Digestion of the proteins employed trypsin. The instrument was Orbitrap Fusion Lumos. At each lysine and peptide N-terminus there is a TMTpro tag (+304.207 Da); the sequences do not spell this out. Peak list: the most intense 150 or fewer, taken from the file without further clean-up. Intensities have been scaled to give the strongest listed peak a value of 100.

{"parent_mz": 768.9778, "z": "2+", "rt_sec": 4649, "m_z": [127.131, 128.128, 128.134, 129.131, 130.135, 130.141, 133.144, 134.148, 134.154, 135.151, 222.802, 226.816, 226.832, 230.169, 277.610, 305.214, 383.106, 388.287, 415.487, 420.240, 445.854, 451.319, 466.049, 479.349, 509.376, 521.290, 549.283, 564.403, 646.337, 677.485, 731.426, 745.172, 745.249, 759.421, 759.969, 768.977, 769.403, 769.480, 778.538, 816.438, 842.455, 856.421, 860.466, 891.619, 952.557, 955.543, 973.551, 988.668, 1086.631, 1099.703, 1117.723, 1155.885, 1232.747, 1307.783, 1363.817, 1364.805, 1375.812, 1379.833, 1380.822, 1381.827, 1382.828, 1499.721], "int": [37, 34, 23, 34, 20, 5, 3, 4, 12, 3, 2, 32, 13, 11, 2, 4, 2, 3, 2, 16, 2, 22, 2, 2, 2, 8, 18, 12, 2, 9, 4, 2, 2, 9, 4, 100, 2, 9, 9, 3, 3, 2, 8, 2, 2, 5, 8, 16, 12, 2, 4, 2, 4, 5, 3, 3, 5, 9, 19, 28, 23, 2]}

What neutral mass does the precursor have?
(m/z − 1.00728) × 2 = 1535.941 Da.

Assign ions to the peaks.
y1 = 451.319; y2 = 564.403; y3 = 677.485; y4 = 778.538; y5 = 891.619; y6 = 988.668; y7 = 1117.723; b1 = 420.240; b2 = 549.283; b3 = 646.337; b4 = 759.421; b5 = 860.466; b6 = 973.551; b7 = 1086.631; y7-18 = 1099.703; b5-18 = 842.455; b6-18 = 955.543; a2 = 521.290; a4 = 731.426; precursor-18^2 = 759.969; precursor^2 = 768.977; cleaved tag = 305.214; reporter = 127.131; reporter = 128.128; reporter = 128.134; reporter = 129.131; reporter = 130.135; reporter = 130.141; reporter = 133.144; reporter = 134.148; reporter = 134.154; reporter = 135.151; precursor^2 iso1 = 769.480

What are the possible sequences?
DEPLTLLK
ID confidence: 0.99
Runners-up: nothing close